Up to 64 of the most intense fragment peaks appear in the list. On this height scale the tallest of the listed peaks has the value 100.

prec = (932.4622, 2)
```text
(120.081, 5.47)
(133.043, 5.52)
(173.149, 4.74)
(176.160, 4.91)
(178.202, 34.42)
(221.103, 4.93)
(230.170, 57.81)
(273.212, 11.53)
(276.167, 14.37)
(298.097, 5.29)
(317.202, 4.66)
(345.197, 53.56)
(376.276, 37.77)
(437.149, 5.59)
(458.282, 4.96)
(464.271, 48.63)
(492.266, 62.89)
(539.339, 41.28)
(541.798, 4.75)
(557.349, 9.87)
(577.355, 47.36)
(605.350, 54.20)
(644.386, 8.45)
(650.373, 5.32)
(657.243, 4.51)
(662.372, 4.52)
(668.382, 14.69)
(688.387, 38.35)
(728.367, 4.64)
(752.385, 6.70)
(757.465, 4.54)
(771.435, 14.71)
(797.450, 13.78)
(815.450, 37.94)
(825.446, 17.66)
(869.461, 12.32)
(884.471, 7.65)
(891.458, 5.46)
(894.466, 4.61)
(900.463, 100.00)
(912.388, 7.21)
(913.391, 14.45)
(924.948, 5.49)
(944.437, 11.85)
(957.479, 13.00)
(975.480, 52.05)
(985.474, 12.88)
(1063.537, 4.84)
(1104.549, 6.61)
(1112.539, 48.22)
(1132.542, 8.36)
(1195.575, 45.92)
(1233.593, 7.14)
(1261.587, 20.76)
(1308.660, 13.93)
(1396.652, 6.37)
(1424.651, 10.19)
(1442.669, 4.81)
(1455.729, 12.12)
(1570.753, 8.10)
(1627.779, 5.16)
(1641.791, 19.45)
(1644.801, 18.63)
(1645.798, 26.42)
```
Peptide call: (tmt)-DFIM(ox)HC(cam)FEYK(tmt)
How sure: confident, 99%
PTMs: a TMT 6/10/11-plex tag on the N-terminus, oxidation on M4, carbamidomethylation on C6 and a TMT 6/10/11-plex tag on K10 | Molecular formula: C80[13C]8H128N16[15N]2O22S2 | Calculated mass: 1862.9101 Da | Precursor mass error: -0.1 ppm | Matched intensity: 73% | Bonds covered: 9 of 9 | Protein's organism: Mus musculus | Measured neutral mass: 1862.910 Da
Assignments: 376.276 y1; 539.339 y2; 668.382 y3; 815.450 y4; 975.480 y5; 1112.539 y6; 345.197 b1; 492.266 b2; 605.350 b3; 752.385 b4; 650.373 y3-H2O; 957.479 y5-H2O; 1195.575 y7-CH4SO; 1308.660 y8-CH4SO; 1455.729 y9-CH4SO; 688.387 b4-CH4SO; 825.446 b5-CH4SO; 985.474 b6-CH4SO; 1132.542 b7-CH4SO; 1261.587 b8-CH4SO; 1424.651 b9-CH4SO; 317.202 a1; 464.271 a2; 577.355 a3; 900.463 precursor-CH4SO++; 298.097 int HC(cam); 437.149 int C(cam)FE; 120.081 Imm-F; 133.043 Imm-C(cam); 230.170 whole tag
Another precursor seems to contribute: (tmt)-EVVSLTEEC(cam)C(cam)AEGADPTC(cam)YDTR/3 at m/z 931.07, with 276.167 y2; 458.282 b2; 557.349 b3; 644.386 b4; 757.465 b5; 912.388 y7

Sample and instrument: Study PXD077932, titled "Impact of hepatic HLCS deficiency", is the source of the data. This one is from Mus musculus. The sample: run type: fraction series; material: liver; genotype: Hlcs floxed; time: 24 h fasted; tmt mix: eGFP-injected control and iCre-injected Hlcs liver knockout; fraction: 7. Protease: trypsin. The instrument in this experiment was Orbitrap Fusion Lumos; ions were fragmented by HCD.